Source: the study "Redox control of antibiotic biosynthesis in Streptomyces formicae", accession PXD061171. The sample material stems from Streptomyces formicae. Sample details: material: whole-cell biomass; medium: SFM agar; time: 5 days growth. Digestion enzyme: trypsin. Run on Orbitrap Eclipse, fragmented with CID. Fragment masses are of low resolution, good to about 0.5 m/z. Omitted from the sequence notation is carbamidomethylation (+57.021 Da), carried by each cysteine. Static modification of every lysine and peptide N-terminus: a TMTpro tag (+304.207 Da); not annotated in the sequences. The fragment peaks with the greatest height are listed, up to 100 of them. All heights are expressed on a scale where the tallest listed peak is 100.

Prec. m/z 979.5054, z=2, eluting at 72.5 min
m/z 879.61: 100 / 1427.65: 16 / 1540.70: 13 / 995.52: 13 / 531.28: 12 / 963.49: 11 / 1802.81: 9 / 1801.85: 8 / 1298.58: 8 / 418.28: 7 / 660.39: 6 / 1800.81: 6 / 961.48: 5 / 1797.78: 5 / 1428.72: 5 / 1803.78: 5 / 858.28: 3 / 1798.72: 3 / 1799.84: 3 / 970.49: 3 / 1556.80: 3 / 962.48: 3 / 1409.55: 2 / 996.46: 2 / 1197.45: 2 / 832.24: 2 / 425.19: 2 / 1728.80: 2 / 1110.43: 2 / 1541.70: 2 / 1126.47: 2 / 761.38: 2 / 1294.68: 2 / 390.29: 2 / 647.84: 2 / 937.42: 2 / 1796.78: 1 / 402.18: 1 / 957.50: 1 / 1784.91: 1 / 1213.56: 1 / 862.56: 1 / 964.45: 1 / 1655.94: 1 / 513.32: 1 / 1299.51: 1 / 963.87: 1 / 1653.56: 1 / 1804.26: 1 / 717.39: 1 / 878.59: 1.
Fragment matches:
531.28,y5
995.52,y9
1197.45,y11
1298.58,y12
1427.65,y13
1540.70,y14
418.28,b1
660.39,b3
963.49,b6
1556.80,b11
1294.68,b9-H2O
390.29,a1
970.49,precursor-H2O++
996.46,y9 isotope
1299.51,y12 isotope
1428.72,y13 isotope
1541.70,y14 isotope
Match: LLETSDYSVDEVAGR [0.99]
PTMs: only the fixed ones | Elemental formula: C78[13C]7H137N19[15N]2O31 | Mass error: -0.1 ppm | Cleavages seen: 7 of 14